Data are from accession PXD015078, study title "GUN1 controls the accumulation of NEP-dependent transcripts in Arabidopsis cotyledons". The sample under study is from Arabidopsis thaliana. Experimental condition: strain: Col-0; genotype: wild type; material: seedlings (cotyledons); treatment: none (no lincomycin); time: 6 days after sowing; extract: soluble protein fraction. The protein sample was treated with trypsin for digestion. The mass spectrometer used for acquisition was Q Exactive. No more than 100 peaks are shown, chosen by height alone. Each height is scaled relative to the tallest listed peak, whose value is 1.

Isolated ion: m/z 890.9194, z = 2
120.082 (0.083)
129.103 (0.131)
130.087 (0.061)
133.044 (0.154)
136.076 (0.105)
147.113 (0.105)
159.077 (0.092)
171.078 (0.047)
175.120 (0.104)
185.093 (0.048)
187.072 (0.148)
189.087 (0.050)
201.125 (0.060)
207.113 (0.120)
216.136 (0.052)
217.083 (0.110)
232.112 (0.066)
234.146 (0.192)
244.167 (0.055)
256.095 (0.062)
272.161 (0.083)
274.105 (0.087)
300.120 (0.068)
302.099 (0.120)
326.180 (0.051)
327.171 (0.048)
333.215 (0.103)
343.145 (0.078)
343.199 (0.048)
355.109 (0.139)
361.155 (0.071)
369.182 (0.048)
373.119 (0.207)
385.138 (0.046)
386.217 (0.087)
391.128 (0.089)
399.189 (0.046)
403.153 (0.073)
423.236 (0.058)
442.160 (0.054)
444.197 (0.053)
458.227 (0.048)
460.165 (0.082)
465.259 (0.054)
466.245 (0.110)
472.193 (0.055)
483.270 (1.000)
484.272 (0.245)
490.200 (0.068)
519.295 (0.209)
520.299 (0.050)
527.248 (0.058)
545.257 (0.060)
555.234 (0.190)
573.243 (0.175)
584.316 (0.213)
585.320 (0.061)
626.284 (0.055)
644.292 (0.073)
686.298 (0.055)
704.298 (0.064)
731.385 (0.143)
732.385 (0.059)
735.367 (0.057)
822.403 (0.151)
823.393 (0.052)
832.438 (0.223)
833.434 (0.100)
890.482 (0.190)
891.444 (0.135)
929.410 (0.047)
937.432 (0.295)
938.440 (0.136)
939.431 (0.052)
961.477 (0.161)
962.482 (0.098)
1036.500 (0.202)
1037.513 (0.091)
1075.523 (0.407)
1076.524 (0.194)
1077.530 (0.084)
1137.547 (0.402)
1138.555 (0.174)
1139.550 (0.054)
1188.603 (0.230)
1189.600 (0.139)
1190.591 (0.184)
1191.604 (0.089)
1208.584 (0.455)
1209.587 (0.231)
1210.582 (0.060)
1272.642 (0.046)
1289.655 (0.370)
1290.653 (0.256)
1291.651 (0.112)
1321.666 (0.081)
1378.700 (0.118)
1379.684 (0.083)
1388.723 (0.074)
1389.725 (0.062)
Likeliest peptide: GEDTGLATVDSSEWVSK
Probability correct: 0.99
Modified residues: none; Formula: C75H117N19O31; Error: +4.5 ppm; Explained intensity: 34%; Bond coverage: 14 of 16; Measured neutral mass: 1779.824 Da; Order not fixed by the main ion series: G1-E2, S12-E13
Peak assignments:
ion	m/z
y1-H2O	129.10
y1-NH3	130.09
y1	147.11
a2	159.08
b2	187.07
y2-H2O	216.14
y2	234.15
internal TGL	272.16
a3	274.11
b3	302.10
y3	333.22
internal TGLA	343.20
b4-H2O	385.14
b5-H2O	442.16
b5	460.17
y4	519.30
y4 isotope	520.30
b7-H2O	626.28
b7	644.29
y6	735.37
y7	822.40
y8	937.43
y8 isotope	938.44
y9	1036.50
y10	1137.55
y10 isotope	1138.56
y10 2nd isotope	1139.55
y11	1208.58
y11 isotope	1209.59
y11 2nd isotope	1210.58
y12	1321.67
y13	1378.70